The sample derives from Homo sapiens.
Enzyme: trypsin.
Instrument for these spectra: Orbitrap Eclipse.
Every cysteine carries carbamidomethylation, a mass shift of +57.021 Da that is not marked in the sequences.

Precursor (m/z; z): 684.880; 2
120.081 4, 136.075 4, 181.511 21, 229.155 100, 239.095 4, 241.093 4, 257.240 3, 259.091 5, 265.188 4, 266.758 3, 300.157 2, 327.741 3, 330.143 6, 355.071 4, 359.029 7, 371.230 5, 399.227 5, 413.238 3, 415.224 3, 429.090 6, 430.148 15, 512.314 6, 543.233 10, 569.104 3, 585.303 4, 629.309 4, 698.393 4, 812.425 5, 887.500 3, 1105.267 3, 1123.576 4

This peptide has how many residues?
Its length is 12 residues.

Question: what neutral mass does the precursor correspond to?
Using (m/z − 1.00728) × 2, the mass is 1367.745 Da.

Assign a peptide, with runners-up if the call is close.
LADVLWNSQIPL
How sure: confident, 99%

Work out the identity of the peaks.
{"y2": 229.155, "internal NSQ": 330.143, "b5": 512.314, "b4": 399.227, "a4": 371.230, "b7": 812.425, "b6": 698.393, "b10-NH3": 1123.576, "b3": 300.157}

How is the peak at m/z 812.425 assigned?
mz=812.425; ion=b7; description=the first 7 residues (LADVLWN), charge 1+

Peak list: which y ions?
y2.